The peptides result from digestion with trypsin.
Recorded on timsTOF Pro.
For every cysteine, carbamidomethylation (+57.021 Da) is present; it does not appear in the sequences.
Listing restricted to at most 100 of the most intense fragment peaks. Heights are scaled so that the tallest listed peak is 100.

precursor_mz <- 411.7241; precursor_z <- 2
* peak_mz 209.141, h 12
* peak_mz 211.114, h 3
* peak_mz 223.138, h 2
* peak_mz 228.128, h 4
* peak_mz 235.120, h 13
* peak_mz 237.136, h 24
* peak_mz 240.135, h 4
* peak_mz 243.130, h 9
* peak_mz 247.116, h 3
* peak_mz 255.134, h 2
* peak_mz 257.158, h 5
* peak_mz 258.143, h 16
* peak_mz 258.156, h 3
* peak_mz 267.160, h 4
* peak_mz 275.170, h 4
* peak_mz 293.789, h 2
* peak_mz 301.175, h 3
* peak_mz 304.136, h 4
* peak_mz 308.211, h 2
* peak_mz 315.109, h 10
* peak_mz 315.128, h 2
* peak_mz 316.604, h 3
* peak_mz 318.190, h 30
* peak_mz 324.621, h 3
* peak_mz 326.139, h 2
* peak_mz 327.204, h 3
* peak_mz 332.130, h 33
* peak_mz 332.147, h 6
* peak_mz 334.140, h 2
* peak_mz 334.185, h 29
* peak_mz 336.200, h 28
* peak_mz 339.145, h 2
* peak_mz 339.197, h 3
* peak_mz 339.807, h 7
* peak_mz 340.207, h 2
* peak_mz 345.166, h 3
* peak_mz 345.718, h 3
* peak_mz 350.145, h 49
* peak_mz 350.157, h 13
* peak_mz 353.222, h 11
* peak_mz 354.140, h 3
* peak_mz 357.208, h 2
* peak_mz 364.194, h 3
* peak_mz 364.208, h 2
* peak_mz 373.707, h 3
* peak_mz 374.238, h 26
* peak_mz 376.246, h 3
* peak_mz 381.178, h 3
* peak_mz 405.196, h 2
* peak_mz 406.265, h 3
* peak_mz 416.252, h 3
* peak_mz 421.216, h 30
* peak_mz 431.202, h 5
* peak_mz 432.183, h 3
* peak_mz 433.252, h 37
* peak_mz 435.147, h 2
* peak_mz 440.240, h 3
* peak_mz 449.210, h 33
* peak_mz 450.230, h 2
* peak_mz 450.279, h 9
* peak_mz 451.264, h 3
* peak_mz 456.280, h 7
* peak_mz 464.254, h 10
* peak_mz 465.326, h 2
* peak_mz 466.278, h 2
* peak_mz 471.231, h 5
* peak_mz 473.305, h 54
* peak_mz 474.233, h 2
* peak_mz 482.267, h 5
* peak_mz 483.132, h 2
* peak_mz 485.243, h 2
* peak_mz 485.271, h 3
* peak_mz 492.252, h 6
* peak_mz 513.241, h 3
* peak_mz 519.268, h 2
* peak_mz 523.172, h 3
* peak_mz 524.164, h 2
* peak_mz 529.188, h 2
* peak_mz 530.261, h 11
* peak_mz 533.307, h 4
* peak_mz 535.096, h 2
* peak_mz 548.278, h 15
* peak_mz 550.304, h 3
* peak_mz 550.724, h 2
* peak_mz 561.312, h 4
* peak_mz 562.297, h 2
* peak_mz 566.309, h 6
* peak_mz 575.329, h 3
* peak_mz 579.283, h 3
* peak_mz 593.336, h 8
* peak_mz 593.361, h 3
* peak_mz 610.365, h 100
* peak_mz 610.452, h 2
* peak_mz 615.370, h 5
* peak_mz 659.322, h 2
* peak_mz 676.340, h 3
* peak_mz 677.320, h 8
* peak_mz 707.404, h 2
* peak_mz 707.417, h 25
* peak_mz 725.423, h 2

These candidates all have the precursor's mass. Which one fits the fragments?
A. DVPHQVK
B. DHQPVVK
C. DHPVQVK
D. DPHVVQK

D. Tally of matched b and y ions: 4 for A, 2 for B, 6 for C and 9 for D.

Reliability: 99%
Annotation: 209.141 (int. HV-CO), 235.120 (int. PH), 237.136 (int. HV), 257.158 (y2-H2O), 258.143 (y2-NH3), 275.170 (y2), 327.204 (int. VVQ), 334.185 (int. PHV), 336.200 (int. HVV), 350.145 (b3), 357.208 (y3-NH3), 374.238 (y3), 421.216 (a4), 431.202 (b4-H2O), 433.252 (int. PHVV), 449.210 (b4), 456.280 (y4-NH3), 473.305 (y4), 548.278 (b5), 561.312 (int. PHVVQ), 593.336 (y5-NH3), 610.365 (y5), 676.340 (b6), 707.417 (y6)